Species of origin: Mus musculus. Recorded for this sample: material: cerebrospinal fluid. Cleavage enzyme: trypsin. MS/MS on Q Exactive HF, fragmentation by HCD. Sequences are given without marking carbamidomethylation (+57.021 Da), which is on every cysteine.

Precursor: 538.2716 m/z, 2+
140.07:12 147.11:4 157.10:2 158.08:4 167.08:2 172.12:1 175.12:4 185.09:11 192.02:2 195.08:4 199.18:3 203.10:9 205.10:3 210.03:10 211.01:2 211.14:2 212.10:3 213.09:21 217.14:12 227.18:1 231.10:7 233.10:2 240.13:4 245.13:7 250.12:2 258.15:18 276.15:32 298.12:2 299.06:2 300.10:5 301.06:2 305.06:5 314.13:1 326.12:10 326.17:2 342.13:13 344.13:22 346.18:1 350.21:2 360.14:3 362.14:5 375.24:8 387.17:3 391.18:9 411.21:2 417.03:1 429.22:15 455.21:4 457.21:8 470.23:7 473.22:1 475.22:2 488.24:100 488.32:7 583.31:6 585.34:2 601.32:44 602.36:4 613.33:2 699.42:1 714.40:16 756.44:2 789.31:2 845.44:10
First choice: ETMIIPDEK [secure, 99%]
Calculated mass: 1074.5267 Da | Precursor mass error: +1.8 ppm | Share of listed intensity explained: 72% | Bond coverage: 7 of 8 | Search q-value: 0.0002 | Organism: Mus musculus | Measured neutral mass: 1074.529 Da
Matched peaks:
  147.11 y1
  199.18 int. II-CO
  203.10 a2
  205.10 int. TM-CO
  211.14 int. IP
  213.09 b2-H2O
  217.14 int. MI-CO
  227.18 int. II
  231.10 b2
  233.10 int. TM
  245.13 int. MI
  258.15 y2-H2O
  276.15 y2
  326.17 int. IPD
  342.13 int. PDE
  344.13 b3-H2O
  346.18 int. TMI
  362.14 b3
  391.18 y3
  455.21 int. IPDE
  457.21 b4-H2O
  470.23 y4-H2O
  475.22 b4
  488.24 y4
  583.31 y5-H2O
  601.32 y5
  714.40 y6
  845.44 y7